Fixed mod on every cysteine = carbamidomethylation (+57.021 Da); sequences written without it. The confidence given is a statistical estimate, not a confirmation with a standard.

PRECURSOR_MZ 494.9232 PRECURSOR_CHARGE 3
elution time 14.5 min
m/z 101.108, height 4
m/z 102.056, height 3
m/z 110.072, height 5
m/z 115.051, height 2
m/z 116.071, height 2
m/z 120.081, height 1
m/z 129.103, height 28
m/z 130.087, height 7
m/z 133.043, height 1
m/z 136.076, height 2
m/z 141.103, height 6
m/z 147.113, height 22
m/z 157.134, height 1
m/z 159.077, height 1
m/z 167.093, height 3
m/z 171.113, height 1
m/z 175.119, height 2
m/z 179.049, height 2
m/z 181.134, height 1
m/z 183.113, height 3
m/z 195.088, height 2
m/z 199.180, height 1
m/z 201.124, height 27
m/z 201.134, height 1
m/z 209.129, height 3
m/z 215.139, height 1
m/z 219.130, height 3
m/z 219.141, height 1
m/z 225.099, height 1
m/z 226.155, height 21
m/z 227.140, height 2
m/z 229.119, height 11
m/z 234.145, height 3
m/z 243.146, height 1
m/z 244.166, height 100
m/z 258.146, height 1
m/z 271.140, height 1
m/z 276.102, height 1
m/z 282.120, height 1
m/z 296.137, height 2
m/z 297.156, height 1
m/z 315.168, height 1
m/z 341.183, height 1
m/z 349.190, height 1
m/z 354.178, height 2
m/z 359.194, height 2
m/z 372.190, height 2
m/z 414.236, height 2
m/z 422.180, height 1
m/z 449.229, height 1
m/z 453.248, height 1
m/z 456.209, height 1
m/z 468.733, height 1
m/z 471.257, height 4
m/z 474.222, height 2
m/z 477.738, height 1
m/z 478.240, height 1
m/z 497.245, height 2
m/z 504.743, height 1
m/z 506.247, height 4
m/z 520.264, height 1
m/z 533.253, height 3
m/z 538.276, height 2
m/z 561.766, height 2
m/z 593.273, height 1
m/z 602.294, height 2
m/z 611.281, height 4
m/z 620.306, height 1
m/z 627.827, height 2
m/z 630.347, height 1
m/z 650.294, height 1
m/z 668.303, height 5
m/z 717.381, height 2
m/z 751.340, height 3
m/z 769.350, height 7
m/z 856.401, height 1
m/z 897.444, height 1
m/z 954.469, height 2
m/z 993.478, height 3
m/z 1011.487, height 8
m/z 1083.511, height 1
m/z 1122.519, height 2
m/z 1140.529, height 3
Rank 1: VEK[GG]TGHSGTLDPK
Reliability: very strong
Modifications: a diglycine remnant of ubiquitin on K3; Matched intensity: 75%; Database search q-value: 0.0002; Observed mass: 1481.748 Da; Order not shown by the fragments: V1-E2, T4-G5, G8-T9
Peak assignments: y(1) 147.113; y(2) 244.166; y(3) 359.194; y(6) 630.347; y(7) 717.381; y(11)^2 627.827; b(2) 229.119; b(3) 471.257; b(5)^2 315.168; b(9) 1011.487; b(9)^2 506.247; b(11)^2 620.306; y(1)-18 129.103; y(1)-17 130.087; y(2)-18 226.155; y(2)-17 227.140; y(3)-18 341.183; b(3)-18 453.248; b(9)-18 993.478; b(9)-18^2 497.245; a(2) 201.124; internal TG 159.077; internal GH-28 167.093; internal GH 195.088; internal TL 215.139; internal HS 225.099; internal GHS 282.120; internal TGH 296.137; internal EK[GG]-18 354.178; internal EK[GG] 372.190; internal K[GG]TGH 538.276; imm K 101.108; imm E 102.056; imm H 110.072

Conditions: This one is from Homo sapiens. Experimental condition: strain: U2OS; material: cells; treatment: MG132 (proteasome inhibitor); dose: 10 µM; time: 4 h; medium: DMEM with 10% fetal bovine serum; extract: diGly (K-ε-GG) antibody enrichment; fraction: pool P1. Proteins were subjected to digestion with trypsin. Precursors were fragmented using HCD; instrument: Q Exactive.